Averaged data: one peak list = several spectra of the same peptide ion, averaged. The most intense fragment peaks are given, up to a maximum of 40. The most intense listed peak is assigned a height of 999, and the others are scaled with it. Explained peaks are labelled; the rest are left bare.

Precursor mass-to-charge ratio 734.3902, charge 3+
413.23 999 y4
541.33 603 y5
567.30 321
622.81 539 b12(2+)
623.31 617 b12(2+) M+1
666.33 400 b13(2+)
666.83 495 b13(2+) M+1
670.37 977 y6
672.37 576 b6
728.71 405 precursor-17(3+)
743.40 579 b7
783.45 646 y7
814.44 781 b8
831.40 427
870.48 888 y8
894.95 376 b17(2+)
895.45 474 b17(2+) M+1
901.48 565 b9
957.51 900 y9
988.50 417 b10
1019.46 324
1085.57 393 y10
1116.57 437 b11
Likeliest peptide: FRPASIAASSQQSSLEKPPLS [99%]
Molecular formula: C96H157N27O32
Calculated mass: 2200.1488 Da
Matched intensity: 92%
Residues the ladder does not order: F1-I6, P18-S21

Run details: Biological source: Zea mays. Fragmentation technique: CID.